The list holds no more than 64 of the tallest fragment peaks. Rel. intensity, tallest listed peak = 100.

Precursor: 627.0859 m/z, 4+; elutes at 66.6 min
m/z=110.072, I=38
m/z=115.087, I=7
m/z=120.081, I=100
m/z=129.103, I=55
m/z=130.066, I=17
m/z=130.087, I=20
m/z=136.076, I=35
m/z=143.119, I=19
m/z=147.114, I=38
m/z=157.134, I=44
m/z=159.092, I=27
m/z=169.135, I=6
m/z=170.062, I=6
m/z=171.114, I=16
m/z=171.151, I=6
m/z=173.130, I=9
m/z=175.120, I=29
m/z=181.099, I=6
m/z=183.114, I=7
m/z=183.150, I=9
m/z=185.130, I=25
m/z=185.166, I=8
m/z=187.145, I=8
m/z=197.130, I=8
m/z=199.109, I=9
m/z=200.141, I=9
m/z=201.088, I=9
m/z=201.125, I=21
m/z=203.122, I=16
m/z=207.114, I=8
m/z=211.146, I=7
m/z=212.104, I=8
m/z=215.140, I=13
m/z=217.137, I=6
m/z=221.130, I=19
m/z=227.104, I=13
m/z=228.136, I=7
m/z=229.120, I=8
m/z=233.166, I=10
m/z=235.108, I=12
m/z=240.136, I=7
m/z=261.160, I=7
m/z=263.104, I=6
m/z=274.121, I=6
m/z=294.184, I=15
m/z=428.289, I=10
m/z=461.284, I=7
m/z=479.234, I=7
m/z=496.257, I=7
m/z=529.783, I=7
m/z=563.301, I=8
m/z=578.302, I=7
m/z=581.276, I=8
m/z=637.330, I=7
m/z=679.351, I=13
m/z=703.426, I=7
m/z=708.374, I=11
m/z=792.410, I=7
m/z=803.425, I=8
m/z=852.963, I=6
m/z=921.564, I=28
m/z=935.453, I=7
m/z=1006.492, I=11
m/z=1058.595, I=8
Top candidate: ALMVEEKVDFVADHPYLFLIR (90%)
PTMs: none | Formula: C118H181N27O31S | Calculated mass: 2504.3138 Da | Mass error: +0.3 ppm | Intensity explained: 34% | Backbone bonds with an ion: 5 of 20 | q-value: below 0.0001 | Neutral mass: 2504.314 Da | Order taken from the database: A1-L2, M3-K7, D9-H14, P15-I20
Labelled peaks: 120.081 [Imm-F]; 157.134 [a2]; 110.072 [Imm-H]; 136.076 [Imm-Y]; 175.120 [y1]; 921.564 [y7]; 185.130 [b2]; 803.425 [y13^2]; 461.284 [y7^2]; 852.963 [y14^2]

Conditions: Protein digestion was performed with trypsin. Fragmentation = HCD.